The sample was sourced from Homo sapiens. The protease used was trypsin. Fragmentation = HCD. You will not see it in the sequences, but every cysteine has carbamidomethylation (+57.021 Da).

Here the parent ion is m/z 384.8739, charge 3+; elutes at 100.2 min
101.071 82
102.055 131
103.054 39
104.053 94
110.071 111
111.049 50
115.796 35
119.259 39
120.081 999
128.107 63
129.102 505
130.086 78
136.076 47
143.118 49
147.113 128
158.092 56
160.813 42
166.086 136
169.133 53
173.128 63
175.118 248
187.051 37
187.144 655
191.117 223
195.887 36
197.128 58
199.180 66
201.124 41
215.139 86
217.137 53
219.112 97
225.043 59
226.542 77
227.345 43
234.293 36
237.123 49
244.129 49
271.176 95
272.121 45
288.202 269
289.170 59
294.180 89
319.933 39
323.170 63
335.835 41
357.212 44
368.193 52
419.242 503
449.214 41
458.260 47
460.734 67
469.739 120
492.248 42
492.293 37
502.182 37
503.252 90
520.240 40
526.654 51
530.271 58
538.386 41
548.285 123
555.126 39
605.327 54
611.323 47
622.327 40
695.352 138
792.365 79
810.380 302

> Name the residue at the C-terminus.
That is arginine (R).

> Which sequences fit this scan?
TLKDFEMIR 99%

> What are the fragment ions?
immonium E 102.055
immonium M 104.053
immonium F 120.081
y1-NH3 158.092
y1 175.118
a2 187.144
b2-H2O 197.128
b2 215.139
int KD 244.129
y2-NH3 271.176
y2 288.202
int LKD 357.212
y3 419.242
b4 458.260
y7-H2O 2+ 460.734
y7 2+ 469.739
int KDFE 520.240
y4-H2O 530.271
y4 548.285
b5 605.327
y5 695.352
y6-H2O 792.365
y6 810.380

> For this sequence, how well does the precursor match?
The computed m/z is 384.8742; the error is therefore -0.9 ppm.

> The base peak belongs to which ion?
Peak at m/z 120.081, assigned immonium F: the immonium ion of phenylalanine.